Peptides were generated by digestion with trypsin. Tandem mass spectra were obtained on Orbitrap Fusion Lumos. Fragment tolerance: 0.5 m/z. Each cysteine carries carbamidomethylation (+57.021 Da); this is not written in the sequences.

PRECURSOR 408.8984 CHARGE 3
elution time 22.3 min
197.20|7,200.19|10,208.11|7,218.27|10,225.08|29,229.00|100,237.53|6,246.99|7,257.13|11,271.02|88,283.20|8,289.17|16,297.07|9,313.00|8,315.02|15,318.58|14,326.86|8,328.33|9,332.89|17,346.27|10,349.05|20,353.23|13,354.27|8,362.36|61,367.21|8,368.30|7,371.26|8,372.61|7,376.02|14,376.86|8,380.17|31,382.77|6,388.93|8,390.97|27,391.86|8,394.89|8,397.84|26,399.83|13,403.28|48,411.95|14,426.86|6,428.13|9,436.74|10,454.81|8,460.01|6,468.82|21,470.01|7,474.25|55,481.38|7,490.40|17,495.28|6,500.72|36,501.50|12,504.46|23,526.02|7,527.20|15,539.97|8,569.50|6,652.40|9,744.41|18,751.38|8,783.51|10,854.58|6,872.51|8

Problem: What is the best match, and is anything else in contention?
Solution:
1. SHKKGGGVAGGAAK - near certain, 99%

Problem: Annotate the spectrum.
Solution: 197.20 = a_2, 218.27 = y_2 or b_7(3+), 225.08 = b_2, 289.17 = y_3, 326.86 = b_7(2+), 346.27 = y_4, 353.23 = b_3, 367.21 = b_8-H2O(2+), 372.61 = y_10(2+), 380.17 = y_13(3+), 403.28 = y_5, 411.95 = b_9(2+), 436.74 = y_11(2+), 468.82 = b_11(2+), 474.25 = y_6, 481.38 = b_4, 495.28 = b_12-H2O(2+), 500.72 = y_12(2+), 504.46 = b_12(2+), 539.97 = b_13(2+), 569.50 = y_13(2+), 652.40 = b_7, 744.41 = y_10, 751.38 = b_8, 872.51 = y_11